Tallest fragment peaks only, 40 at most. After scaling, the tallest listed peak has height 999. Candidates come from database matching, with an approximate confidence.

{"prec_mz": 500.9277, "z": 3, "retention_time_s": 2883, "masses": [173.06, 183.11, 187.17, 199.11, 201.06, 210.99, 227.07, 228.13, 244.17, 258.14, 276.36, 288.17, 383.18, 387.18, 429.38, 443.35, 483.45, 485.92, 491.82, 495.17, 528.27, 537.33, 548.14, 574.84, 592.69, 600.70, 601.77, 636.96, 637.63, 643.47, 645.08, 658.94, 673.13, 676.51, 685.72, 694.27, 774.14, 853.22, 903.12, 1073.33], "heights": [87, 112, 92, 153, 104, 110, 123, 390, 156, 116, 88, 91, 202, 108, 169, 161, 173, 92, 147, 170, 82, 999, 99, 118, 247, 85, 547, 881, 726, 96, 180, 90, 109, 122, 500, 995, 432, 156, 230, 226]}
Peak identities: 210.99 = b2-NH3, 228.13 = b2, 483.45 = b9^2, 528.27 = y9-H2O^2, 537.33 = y9^2, 592.69 = y10-H2O^2, 601.77 = y10^2, 636.96 = y11^2, 673.13 = y5, 694.27 = y12^2, 774.14 = y6, 903.12 = y7, 1073.33 = y9
Peptide candidates: {"LNAEGLETHFIEK": "99%"}
Mods: none; Monoisotopic mass: 1499.7620 Da; Share of listed intensity explained: 56%; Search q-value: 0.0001; Neutral mass: 1499.761 Da

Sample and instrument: The digestion used trypsin. Setup: Orbitrap Fusion Lumos, HCD. Low-resolution MS/MS; allow 0.5 m/z on fragment masses.